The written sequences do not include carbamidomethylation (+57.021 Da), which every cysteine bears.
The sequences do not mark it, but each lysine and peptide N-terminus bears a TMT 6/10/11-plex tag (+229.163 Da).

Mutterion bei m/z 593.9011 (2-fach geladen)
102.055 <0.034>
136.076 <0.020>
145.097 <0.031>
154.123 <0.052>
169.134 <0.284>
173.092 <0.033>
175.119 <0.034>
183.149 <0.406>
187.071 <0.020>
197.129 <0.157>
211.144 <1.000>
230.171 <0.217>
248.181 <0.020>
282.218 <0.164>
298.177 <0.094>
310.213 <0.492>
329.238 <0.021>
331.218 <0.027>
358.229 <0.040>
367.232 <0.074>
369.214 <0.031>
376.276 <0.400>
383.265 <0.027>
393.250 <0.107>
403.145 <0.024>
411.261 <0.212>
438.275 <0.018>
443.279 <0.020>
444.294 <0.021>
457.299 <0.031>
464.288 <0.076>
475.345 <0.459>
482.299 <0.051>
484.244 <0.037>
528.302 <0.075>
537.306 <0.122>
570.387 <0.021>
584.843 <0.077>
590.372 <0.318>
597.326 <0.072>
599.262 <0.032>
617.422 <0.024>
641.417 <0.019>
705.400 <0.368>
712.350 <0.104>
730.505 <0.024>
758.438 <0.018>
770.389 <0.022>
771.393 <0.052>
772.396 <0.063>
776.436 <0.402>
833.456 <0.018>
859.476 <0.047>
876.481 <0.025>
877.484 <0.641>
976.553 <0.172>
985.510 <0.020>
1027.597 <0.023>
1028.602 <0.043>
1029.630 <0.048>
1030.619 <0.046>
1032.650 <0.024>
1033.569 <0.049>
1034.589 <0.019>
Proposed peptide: QVIAAVK (good)
Error: +2.2 ppm
Explained intensity: 16%
Bonds covered: 6 of 6
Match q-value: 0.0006
Labelled peaks:
y1	376.28
y2	475.35
y4	617.42
y5	730.51
b1	358.23
b2	457.30
b3	570.39
b4	641.42
tag ion	230.17

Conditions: The sample originates from Rattus norvegicus. enzyme=trypsin. Peptides were fragmented with HCD and the spectra were recorded on Q Exactive HF.